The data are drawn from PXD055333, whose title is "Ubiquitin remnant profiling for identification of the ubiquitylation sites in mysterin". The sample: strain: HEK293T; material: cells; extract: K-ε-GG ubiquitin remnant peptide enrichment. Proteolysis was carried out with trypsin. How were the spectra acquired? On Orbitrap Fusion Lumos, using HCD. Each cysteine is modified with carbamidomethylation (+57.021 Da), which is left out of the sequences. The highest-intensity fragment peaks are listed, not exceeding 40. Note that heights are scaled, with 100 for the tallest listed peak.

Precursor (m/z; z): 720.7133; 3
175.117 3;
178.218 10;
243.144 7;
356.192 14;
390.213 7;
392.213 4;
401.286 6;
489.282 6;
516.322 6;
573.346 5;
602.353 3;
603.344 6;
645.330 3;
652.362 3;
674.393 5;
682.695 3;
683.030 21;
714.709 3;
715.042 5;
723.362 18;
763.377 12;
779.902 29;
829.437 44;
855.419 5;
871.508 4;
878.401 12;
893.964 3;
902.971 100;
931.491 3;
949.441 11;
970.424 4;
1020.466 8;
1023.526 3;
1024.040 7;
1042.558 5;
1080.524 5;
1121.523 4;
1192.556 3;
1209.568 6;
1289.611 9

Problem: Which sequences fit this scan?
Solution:
  [+42.0106]-AK[+114.0429]FVIRPATAADCSDILR (0.99)

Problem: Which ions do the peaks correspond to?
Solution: y1 (175.117) | b2 (356.192) | K[+114.0429]F internal (390.213) | y3 (401.286) | K[+114.0429]FV internal (489.282) | y5 (603.344) | y17^3 (683.030) | precursor-H2O^3 (714.709) | precursor-NH3^3 (715.042) | y13^2 (723.362) | y6 (763.377) | y14^2 (779.902) | y15^2 (829.437) | b6 (871.508) | y7 (878.401) | y16-H2O^2 (893.964) | y16^2 (902.971) | y8 (949.441) | y9 (1020.466) | y17^2 (1024.040) | y10 (1121.523) | y11 (1192.556) | y12 (1289.611)
Apparently also in the isolation window: LGEDNINVVEGNEQFISASK, charge 3, m/z 721.69; its peaks: y4 (392.213) | y6 (652.362) | b8 (855.419) | y10 (1080.524) | y11 (1209.568)